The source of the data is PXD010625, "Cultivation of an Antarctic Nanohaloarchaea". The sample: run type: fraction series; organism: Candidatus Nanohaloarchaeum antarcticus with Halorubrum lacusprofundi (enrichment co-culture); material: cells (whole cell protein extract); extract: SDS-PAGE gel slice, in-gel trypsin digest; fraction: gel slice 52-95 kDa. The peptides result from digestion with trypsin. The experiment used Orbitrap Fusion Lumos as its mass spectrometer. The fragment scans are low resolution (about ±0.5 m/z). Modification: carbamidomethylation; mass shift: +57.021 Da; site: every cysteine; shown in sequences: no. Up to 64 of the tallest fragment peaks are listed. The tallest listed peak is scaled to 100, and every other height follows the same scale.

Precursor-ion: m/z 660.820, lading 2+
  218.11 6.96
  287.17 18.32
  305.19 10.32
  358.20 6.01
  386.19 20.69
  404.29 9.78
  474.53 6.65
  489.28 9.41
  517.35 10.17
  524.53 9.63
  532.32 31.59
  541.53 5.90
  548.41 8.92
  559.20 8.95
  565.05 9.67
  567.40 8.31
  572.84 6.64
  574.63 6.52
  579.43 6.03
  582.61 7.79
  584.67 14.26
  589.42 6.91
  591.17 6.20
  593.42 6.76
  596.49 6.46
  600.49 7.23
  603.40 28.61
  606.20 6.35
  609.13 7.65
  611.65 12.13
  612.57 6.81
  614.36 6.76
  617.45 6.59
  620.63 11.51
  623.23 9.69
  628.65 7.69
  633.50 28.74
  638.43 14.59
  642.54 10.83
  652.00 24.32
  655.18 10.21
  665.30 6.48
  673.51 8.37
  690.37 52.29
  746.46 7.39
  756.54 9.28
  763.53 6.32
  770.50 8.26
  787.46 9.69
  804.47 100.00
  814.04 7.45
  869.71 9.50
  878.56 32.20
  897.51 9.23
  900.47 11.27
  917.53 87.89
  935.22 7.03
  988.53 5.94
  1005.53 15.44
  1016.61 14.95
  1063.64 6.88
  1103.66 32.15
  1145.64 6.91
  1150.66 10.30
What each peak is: 218.11 is b2, 287.17 is b3-H2O, 305.19 is b3, 386.19 is b4-H2O, 404.29 is b4, 489.28 is a5, 517.35 is b5, 532.32 is y6, 603.40 is y7, 614.36 is b6-NH3, 652.00 is precursor-H2O 2+, 690.37 is y8, 787.46 is y9-NH3, 804.47 is y9, 917.53 is y10, 1016.61 is y11, 1103.66 is y12
Candidate: GCSVINSAGGATAR
Chance of being right: 0.99
Could also be: none found
Elemental formula: C51H89N19O20S; Share of listed intensity explained: 52%